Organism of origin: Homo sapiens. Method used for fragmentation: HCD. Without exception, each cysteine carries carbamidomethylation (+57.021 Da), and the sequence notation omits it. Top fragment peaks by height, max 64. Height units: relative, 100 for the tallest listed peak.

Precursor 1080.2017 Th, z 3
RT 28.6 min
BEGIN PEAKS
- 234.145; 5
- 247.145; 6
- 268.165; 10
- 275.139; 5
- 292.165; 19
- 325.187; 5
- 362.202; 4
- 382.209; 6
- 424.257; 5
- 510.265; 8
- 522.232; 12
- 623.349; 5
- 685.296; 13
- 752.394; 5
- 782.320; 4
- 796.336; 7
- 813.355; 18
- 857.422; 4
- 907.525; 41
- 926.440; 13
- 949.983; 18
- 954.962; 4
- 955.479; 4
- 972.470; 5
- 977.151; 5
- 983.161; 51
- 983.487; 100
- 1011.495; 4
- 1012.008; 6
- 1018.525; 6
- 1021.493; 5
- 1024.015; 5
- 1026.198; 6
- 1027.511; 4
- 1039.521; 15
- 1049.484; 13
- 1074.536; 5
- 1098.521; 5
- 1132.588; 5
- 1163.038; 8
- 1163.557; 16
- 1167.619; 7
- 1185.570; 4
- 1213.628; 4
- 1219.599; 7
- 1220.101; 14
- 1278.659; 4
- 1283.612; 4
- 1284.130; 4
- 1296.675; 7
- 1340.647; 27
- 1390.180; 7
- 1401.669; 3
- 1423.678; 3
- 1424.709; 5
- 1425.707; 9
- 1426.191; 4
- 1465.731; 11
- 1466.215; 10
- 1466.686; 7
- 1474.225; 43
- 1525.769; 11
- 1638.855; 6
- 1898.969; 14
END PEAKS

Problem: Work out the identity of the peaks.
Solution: 234.145 is y2 +SK | 362.202 is y3 +Q | 522.232 is y4 +C | 685.296 is y5 +Y | 813.355 is y6 +Q | 926.440 is y7 +I | 1039.521 is y8 +L | 1167.619 is y9 +K | 1296.675 is y10 +E | 1424.709 is y11 +Q | 1525.769 is y12 +T | 1638.855 is y13 +L | 1898.969 is y15 +PY | 949.983 is y15^2+ | 1018.525 is y16^2+ +H | 1098.521 is y17^2+ +C | 1163.038 is y18^2+ +E | 1219.599 is y19^2+ +I | 1283.612 is y20^2+ +Q | 1390.180 is y22^2+ +VN | 1425.707 is y23^2+ +A | 1474.225 is y24^2+ +P | 292.165 is b2 +YK | 1340.647 is b11 | 857.422 is b14^2+ +PYL | 1213.628 is b20^2+ | 796.336 is y6-17 | 1278.659 is y10-18 | 275.139 is b2-17 | 1185.570 is b10-18 | 1074.536 is prec-17^3+ | 268.165 is PAV internal | 382.209 is PAVN internal | 510.265 is PAVNQ internal | 623.349 is PAVNQI internal | 1220.101 is y19^2+ isotope

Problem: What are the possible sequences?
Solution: YKPAVNQIECHPYLTQEKLIQYCQSK
Reliability: 99%

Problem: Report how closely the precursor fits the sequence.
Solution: The calculated m/z equals 1080.2056; accordingly, the error equals -3.6 ppm.

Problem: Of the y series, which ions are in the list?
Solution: y2, y3, y4, y5, y6, y7, y8, y9, y10, y11, y12, y13, y15, y16, y17, y18, y19, y20, y22, y23 and y24.